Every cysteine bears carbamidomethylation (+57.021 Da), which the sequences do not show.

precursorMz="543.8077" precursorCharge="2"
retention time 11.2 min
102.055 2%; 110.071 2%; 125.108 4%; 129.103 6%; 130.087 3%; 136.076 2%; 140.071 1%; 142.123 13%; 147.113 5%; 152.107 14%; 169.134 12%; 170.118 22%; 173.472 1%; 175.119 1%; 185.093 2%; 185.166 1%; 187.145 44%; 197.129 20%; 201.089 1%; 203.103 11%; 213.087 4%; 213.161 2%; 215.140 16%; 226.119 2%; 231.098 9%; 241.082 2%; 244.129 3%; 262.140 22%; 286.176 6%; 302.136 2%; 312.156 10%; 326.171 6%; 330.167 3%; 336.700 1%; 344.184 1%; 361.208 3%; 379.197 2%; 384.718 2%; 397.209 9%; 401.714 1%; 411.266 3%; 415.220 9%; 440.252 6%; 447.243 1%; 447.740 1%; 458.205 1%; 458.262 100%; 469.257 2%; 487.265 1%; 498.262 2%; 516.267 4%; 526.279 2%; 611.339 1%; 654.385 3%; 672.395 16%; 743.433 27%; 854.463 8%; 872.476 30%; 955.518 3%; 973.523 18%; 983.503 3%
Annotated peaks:
147.113,y1
262.140,y2
361.208,y3
458.262,y4
672.395,y5
336.700,y5^2+
743.433,y6
872.476,y7
973.523,y8
487.265,y8^2+
215.140,b2
344.184,b3
415.220,b4
129.103,y1-H2O
130.087,y1-NH3
244.129,y2-H2O
440.252,y4-H2O
654.385,y5-H2O
854.463,y7-H2O
955.518,y8-H2O
197.129,b2-H2O
326.171,b3-H2O
397.209,b4-H2O
611.339,b5-H2O
187.145,a2
201.089,internal-EA
203.103,internal-TE-CO
213.087,internal-TE-H2O
231.098,internal-TE
286.176,internal-AK[hydroxyisobutyryl]
302.136,internal-TEA
312.156,internal-PVD
516.267,internal-TEAK[hydroxyisobutyryl]
102.055,imm E
Best hit: LTEAK[hydroxyisobutyryl]PVDK
Match confidence: 90%
Mods: hydroxyisobutyrylation on K5
Chemical formula: C48H83N11O17
Calculated monoisotopic mass: 1085.5968 Da
Precursor mass error: +3.7 ppm
Intensity explained: 80%
Bonds covered: 8 of 8
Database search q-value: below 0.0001

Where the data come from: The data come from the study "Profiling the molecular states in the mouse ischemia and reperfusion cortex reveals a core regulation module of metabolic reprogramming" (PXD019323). Sample origin: Mus musculus. Digestion was done with trypsin. Mass spectrometer: Q Exactive Plus. Fragmentation method: HCD.